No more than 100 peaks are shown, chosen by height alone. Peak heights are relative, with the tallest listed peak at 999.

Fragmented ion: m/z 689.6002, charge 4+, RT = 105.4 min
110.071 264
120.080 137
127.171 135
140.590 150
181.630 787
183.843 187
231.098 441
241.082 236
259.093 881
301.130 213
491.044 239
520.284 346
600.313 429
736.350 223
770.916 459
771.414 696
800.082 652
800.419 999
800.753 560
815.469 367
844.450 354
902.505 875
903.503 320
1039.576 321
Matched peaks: 815.469 -> y7+, 902.505 -> y8+ +S, 520.284 -> y9++ +H, 770.916 -> y13++, 844.450 -> y14++ +F, 800.082 -> y20+++, 600.313 -> y20++++, 259.093 -> b2+ +EE, 241.082 -> b2-H2O+, 231.098 -> a2+, 301.130 -> internal YH, 110.071 -> imm. H, 120.080 -> imm. F, 771.414 -> y13++ iso1, 800.419 -> y20+++ iso1, 800.753 -> y20+++ iso2, 903.503 -> y8+ iso1
Proposed sequence: EEVPSLFEHFPQIYHSALSQQLR (very likely)
Mods: none
Calculated mass: 2754.3766 Da
Intensity explained: 80%
Protein match: Two pore calcium channel protein 1 (TPC1, Q94KI8)
Neutral mass: 2754.372 Da
Stretches of unproven order: P4-H9, P11-Y14, A17-R23

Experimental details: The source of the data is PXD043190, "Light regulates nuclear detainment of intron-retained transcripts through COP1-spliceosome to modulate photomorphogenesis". Sample origin: Arabidopsis thaliana. Recorded for this sample: genotype: DCS3 overexpression (HA tag); treatment: immunoprecipitation bait DCS3 (HA tag). Enzyme: trypsin. Acquired on Orbitrap Fusion with HCD.